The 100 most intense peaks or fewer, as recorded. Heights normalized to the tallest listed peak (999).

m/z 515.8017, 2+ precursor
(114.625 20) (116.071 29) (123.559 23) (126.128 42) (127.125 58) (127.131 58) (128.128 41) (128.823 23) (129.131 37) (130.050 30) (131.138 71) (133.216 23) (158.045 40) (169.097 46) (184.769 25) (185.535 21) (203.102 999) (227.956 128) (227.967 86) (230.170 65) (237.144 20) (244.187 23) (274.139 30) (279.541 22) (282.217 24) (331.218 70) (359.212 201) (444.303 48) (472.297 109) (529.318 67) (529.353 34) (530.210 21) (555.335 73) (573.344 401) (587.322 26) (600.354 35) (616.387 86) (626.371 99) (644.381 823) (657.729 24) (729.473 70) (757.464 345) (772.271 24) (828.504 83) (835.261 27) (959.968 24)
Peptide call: (tmt)-EITALAPS
Estimated probability: 99%
Modified residues: a TMT 6/10/11-plex tag on the N-terminus; Formula: C43[13C]4H80N9[15N]O15; Monoisotopic mass: 1029.5909 Da; Precursor error: -2.0 ppm; Intensity explained: 82%; Cleavages seen: 6 of 7; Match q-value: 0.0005; Observed mass: 1029.589 Da; Specificity: one end was not made by the enzyme
Ion assignments:
126.128: reporter ion
127.125: reporter ion
127.131: reporter ion
128.128: reporter ion
129.131: reporter ion
131.138: reporter ion
169.097: internal-AP
203.102: y_2
230.170: intact tag
274.139: y_3
331.218: a_1
359.212: b_1
444.303: a_2
472.297: b_2
555.335: b_3-18
573.344: b_3
616.387: a_4
626.371: b_4-18
644.381: b_4
729.473: a_5
757.464: b_5
828.504: b_6

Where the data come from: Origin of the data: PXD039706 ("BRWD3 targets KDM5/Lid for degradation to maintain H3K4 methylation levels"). Sample from Drosophila melanogaster. For digestion, trypsin was used. Instrument: Orbitrap Fusion (fragmentation by HCD).